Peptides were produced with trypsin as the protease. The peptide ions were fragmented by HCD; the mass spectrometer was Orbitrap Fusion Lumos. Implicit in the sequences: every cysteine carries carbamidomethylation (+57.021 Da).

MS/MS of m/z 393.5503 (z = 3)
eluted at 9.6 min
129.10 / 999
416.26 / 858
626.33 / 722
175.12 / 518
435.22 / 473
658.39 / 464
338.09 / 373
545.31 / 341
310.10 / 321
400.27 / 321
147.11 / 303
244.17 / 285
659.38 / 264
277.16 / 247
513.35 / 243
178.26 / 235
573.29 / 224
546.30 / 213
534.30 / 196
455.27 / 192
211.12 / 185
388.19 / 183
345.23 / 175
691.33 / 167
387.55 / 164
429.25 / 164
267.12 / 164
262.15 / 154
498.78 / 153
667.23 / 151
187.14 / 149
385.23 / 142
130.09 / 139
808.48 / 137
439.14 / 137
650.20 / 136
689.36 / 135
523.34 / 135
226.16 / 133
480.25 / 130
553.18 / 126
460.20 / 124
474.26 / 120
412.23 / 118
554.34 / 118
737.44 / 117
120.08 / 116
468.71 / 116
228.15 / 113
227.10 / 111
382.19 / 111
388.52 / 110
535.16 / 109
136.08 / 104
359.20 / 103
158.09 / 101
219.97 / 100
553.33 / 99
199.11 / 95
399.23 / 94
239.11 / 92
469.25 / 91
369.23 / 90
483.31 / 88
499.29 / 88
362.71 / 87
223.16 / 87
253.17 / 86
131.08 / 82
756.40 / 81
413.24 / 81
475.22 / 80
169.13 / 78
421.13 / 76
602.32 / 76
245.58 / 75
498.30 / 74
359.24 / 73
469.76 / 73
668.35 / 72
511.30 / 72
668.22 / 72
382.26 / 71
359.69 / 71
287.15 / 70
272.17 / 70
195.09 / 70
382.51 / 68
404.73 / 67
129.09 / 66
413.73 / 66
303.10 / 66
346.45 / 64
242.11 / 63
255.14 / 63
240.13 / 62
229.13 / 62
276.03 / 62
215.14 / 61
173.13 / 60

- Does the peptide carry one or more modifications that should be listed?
  No modification to report.

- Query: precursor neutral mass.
  Computed: 1177.629 Da. Method: (m/z − 1.00728) × 3.

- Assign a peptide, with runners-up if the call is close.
  ARPSVDHGLAR
Reliability: high

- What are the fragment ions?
  175.12 [y1 +R] | 359.24 [y3 +LA] | 416.26 [y4 +G] | 277.16 [y5 2+ +H] | 668.35 [y6 +D] | 228.15 [b2 +AR] | 412.23 [b4 +PS] | 511.30 [b5 +V] | 626.33 [b6 +D] | 158.09 [y1-NH3] | 229.13 [y2-NH3] | 399.23 [y4-NH3] | 211.12 [b2-NH3] | 483.31 [a5] | 387.55 [parent-H2O 3+]

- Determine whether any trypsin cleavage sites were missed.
  There are none.

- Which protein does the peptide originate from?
  2-oxoadipate dehydrogenase complex component E1 (Dhtkd1, A2ATU0), residues 49 to 59.

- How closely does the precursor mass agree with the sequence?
  Calc. m/z 393.5511, error -2.1 ppm.

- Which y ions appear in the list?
  y1, y3, y4, y5 and y6.